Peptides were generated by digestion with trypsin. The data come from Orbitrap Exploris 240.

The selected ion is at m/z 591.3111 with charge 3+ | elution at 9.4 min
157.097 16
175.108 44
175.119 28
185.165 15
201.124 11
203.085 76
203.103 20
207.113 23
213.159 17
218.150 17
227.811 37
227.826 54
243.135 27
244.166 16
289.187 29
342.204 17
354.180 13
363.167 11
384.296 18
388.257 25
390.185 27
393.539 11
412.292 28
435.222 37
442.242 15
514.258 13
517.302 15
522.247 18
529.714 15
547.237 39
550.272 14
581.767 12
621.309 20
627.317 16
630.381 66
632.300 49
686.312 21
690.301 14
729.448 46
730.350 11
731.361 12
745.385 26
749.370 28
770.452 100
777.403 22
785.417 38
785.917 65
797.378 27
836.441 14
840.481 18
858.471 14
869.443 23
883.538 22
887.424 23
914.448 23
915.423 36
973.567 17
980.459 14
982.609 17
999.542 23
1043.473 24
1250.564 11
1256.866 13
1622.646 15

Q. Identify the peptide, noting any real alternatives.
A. TTDDRTPGAQVIEVAAK
Conf.: firm, 99%

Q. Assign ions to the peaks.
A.
  175.108 a2
  201.124 y2-NH3
  203.103 b2
  218.150 y2
  289.187 y3
  342.204 int VIE
  354.180 int PGAQ
  388.257 y4
  517.302 y5
  522.247 b10++
  630.381 y6
  690.301 b6
  729.448 y7
  785.417 y15++
  785.917 y15++ iso1
  840.481 y8-NH3
  887.424 a9
  915.423 b9
  1043.473 b10

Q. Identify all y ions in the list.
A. y2, y3, y4, y5, y6, y7 and y15.

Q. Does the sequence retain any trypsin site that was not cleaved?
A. No cut occurred after R5, so the count is 1.

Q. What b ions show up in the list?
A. b2, b6, b9 and b10.